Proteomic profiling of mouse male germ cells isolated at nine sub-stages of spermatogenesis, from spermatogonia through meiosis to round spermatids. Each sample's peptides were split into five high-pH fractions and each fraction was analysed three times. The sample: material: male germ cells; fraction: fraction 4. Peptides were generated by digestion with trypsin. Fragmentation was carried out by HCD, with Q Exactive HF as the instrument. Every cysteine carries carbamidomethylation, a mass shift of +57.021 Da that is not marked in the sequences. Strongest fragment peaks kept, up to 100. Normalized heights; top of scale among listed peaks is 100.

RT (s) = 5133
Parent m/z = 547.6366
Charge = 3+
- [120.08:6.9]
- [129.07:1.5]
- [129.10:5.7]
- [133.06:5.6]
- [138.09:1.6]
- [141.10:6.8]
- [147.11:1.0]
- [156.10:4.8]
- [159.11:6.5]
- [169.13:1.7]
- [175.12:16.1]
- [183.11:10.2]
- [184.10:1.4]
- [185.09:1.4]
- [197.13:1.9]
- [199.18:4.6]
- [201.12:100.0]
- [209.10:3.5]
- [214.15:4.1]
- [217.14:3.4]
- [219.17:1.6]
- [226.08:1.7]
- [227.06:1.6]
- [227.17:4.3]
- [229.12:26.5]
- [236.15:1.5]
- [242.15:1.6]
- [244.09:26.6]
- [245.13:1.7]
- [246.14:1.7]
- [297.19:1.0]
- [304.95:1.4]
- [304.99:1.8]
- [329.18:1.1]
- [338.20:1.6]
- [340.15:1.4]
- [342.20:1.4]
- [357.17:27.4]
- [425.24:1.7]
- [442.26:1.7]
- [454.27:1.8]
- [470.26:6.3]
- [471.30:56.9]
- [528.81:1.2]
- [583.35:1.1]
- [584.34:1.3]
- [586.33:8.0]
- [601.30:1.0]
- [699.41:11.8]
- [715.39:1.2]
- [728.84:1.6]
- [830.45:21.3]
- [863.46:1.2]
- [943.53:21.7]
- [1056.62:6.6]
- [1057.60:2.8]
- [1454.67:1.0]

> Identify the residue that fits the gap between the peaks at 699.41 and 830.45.
It works out to 131.04, which fits methionine (M) (residue mass 131.04).

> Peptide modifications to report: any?
The answer is no.

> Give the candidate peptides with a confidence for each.
DLLDQILMLDPAKR - secure, 99%

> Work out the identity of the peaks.
175.12  y1
199.18  internal LL-CO
201.12  a2
214.15  internal QI-CO
217.14  internal LM-CO
227.17  internal LL
229.12  b2
236.15  y4++
242.15  internal QI
244.09  internal DQ
245.13  internal LM
342.20  b3
357.17  internal LDQ
454.27  y4-NH3
470.26  internal LLDQ
471.30  y4
528.81  y9++
586.33  y5
699.41  y6
830.45  y7
943.53  y8
1056.62  y9